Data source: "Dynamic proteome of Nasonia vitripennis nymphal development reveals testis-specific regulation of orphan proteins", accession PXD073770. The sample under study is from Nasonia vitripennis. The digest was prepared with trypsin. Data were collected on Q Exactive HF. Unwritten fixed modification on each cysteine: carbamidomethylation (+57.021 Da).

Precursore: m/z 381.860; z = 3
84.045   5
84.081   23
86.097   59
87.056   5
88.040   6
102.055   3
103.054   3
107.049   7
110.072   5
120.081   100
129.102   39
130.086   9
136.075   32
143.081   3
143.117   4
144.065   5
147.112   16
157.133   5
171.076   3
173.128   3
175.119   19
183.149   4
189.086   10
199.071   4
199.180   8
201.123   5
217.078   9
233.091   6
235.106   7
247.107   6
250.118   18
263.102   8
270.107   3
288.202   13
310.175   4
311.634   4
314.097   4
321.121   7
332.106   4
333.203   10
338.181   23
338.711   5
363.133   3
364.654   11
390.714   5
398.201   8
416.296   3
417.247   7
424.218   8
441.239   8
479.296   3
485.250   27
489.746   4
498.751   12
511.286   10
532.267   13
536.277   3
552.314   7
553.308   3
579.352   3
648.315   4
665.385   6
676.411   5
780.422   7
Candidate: FDTDLKNYK (near certain, 99%)
Modified residues: none
Elemental formula: C52H78N12O17
Bonds covered: 8 of 8
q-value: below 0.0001
Protein: PCI domain-containing protein (A0A7M7M1Y4)
Protein positions: 136-144
Measured neutral mass: 1142.558 Da
Order not fixed by the main ion series: none
Ion assignments: 84.08: immonium K-NH3 | 86.10: immonium L/I | 87.06: immonium N | 88.04: immonium D | 120.08: immonium F | 129.10: y1-H2O | 130.09: y1-NH3 | 136.08: immonium Y | 147.11: y1 | 235.11: a2 | 263.10: b2 | 310.18: y2 | 314.10: internal DTD-H2O | 332.11: internal DTD | 333.20: y5++ | 390.71: y6++ | 424.22: y3 | 441.24: y7++ | 489.75: y8-H2O++ | 498.75: y8++ | 552.31: y4 | 780.42: y6